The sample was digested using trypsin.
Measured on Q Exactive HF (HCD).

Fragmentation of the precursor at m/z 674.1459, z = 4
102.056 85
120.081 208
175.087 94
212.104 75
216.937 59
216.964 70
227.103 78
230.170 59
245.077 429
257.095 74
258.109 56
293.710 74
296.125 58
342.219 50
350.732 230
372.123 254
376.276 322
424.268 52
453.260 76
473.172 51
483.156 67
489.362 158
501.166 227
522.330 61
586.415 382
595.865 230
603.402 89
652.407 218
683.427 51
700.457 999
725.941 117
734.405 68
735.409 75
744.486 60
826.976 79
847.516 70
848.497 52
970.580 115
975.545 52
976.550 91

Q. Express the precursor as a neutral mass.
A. Neutral mass: 2692.554 Da; formula: (m/z − 1.00728) × 4.

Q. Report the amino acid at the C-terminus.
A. Residue: lysine (K).

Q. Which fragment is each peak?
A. [(376.276, "y1"), (489.362, "y2"), (586.415, "y3"), (293.710, "y3 2+"), (744.486, "y5"), (970.580, "y7"), (522.330, "b5 2+"), (595.865, "b6 2+"), (652.407, "b7 2+"), (725.941, "b8 2+"), (826.976, "b9 2+"), (975.545, "b12 2+"), (102.056, "imm. E"), (120.081, "imm. F"), (230.170, "cleaved tag")]

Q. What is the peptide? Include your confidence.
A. (+229.16)-K(+229.16)EDLVFIFW(+15.99)APESAPLK(+229.16) - 90%

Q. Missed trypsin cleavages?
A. Cleavage was missed after K1, for a total of 1.

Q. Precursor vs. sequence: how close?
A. The mass error is +3.6 ppm, as the calculated m/z is 674.1435.

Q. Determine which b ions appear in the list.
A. b5, b6, b7, b8, b9 and b12.

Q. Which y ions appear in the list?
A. y1, y2, y3, y5 and y7.